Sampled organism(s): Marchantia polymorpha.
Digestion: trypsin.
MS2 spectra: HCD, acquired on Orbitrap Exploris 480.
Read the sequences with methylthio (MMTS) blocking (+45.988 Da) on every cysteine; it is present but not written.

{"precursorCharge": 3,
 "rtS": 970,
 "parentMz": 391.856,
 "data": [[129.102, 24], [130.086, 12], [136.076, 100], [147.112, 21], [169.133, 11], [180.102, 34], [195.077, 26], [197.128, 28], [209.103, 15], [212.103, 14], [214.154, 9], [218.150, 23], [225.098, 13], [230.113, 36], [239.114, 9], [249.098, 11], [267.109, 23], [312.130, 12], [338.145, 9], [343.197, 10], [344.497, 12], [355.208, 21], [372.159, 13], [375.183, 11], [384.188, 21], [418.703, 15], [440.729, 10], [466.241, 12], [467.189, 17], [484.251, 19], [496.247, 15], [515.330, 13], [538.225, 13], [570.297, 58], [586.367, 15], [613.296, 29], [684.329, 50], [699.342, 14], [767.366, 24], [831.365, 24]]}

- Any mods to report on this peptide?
  Yes. To report: oxidation on M4.

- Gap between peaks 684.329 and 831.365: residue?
  The match is methionine (M) with oxidation: gap 147.036, residue mass 147.035.

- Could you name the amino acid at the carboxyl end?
  K = lysine.

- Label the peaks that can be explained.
  - 129.102: y1-H2O
- 130.086: y1-NH3
- 147.112: y1
- 212.103: b2-H2O
- 218.150: y2
- 230.113: b2
- 338.145: internal EHA
- 343.197: b3
- 355.208: y3
- 466.241: y4-H2O
- 467.189: internal AEEH
- 484.251: y4
- 613.296: y5
- 684.329: y6
- 767.366: y7-CH4SO
- 831.365: y7

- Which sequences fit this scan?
  TQIM[Oxidation]AEEHAK, 99%